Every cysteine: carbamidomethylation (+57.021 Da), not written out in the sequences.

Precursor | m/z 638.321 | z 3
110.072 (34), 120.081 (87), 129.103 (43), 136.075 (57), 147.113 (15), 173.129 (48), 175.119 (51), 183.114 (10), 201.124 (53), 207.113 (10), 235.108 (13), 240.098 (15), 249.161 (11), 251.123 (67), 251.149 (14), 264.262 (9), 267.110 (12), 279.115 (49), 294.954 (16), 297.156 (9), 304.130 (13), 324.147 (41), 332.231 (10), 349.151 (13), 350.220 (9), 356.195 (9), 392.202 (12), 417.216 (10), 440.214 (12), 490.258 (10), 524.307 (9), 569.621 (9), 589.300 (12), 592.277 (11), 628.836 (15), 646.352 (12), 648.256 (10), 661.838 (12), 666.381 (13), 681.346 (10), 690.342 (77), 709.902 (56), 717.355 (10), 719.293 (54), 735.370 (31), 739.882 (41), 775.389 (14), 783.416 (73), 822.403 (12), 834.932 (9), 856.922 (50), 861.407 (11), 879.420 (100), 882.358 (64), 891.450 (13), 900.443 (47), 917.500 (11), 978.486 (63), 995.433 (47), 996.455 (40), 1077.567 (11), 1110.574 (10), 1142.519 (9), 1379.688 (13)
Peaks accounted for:
* 147.11 = y1
* 332.23 = y3
* 735.37 = y8
* 822.40 = y9
* 879.42 = y10
* 440.21 = y10++
* 978.49 = y11
* 1077.57 = y12
* 661.84 = y15++
* 690.34 = y16++
* 739.88 = y17++
* 856.92 = y19++
* 900.44 = y20++
* 201.12 = b2
* 1379.69 = b16
* 129.10 = y1-H2O
* 717.36 = y8-H2O
* 861.41 = y10-H2O
* 681.35 = y16-H2O++
* 891.45 = y20-H2O++
* 183.11 = b2-H2O
* 417.22 = b4-H2O
* 173.13 = a2
* 207.11 = internal SF-CO
* 235.11 = internal SF
* 120.08 = immonium F
ID: ISFSVGASSVVGSGGSSDKGK (0.90)
Chemical formula: C80H133N23O31; Intensity explained: 47%; Backbone bonds with an ion: 13 of 20; Source protein: NAD-dependent protein deacetylase sirtuin-3, mitochondrial (SIRT3, Q9NTG7); Position in protein: 102-122; Taxon: Homo sapiens; Precursor neutral mass: 1911.941 Da

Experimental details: Organism: Homo sapiens. The experiment used HCD for fragmentation.